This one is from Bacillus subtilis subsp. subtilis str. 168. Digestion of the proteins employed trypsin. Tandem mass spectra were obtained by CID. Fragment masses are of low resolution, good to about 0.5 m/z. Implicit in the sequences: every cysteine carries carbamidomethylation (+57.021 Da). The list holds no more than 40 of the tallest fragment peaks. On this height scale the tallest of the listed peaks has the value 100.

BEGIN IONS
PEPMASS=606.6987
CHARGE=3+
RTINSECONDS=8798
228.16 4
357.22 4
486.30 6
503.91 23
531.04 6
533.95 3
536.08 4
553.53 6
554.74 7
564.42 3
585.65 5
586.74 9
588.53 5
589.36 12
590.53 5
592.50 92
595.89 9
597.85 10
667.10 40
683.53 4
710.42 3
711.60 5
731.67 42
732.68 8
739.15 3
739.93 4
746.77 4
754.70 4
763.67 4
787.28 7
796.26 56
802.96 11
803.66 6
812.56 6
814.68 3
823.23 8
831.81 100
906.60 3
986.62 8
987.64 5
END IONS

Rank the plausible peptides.
[+43.0058]-LAEELNVPLLGRIPLK
Certainty: high, 85%

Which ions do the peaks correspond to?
[(228.16, "b2"), (486.30, "b4"), (503.91, "y9(2+)"), (553.53, "y10(2+)"), (667.10, "y12(2+)"), (683.53, "y6"), (731.67, "y13(2+) or b13(2+)"), (796.26, "y14(2+)"), (812.56, "b7"), (831.81, "y15(2+)")]

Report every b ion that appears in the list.
b2, b4 and b7.

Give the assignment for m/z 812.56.
The peak at m/z 812.56 is b7: the first 7 residues (LAEELNV), charge 1+.

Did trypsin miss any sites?
Yes; the enzyme missed 1, after R12.